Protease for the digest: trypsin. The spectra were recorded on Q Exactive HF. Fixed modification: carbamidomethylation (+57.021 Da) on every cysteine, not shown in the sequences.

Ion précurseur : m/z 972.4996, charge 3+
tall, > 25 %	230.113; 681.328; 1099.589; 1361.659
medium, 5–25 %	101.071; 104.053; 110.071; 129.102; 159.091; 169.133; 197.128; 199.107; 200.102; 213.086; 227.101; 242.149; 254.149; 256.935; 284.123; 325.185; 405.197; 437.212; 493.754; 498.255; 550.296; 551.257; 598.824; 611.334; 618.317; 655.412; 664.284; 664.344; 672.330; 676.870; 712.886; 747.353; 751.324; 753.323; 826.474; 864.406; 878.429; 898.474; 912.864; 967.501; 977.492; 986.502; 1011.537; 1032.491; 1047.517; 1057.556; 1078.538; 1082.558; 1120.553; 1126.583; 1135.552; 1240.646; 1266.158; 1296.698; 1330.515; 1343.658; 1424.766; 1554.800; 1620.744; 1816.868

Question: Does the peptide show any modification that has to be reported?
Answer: No, none to report.

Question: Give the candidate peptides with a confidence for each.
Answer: {"KATLQIGNCLPVGAMPEGTIISCVEEK": "firm, 99%"}

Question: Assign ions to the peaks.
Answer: 101.071 imm Q | 104.053 imm M | 129.102 y1-18 | 169.133 PV-28 internal | 197.128 PV internal | 199.107 PE-28 internal | 227.101 PE internal | 242.149 LQ internal | 254.149 PVG internal | 284.123 PEG internal | 325.185 PVGA internal | 405.197 y3 | 493.754 b9^2 | 498.255 PEGTI internal | 550.296 b10^2 | 598.824 b11^2 | 611.334 PEGTII internal | 655.412 b6 | 664.284 y5 | 672.330 y12-18^2 | 676.870 b13^2 | 681.328 y12^2 | 751.324 y6 | 826.474 b8 | 864.406 y7 | 977.492 y8 | 986.502 b9 | 1078.538 y9 | 1082.558 b10-17 | 1099.589 b10 | 1126.583 b22^2 | 1135.552 y10 | 1343.658 y12-18 | 1361.659 y12 | 1554.800 b15 | 1620.744 y15 | 1816.868 y17

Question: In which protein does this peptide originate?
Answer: Large ribosomal subunit protein uL2 (LOC116300781, A0A6P8IFR2, Actinia tenebrosa), residues 93 to 119.

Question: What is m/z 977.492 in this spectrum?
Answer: That peak, m/z 977.492, is y8: the last 8 residues (IISCVEEK), charge 1+.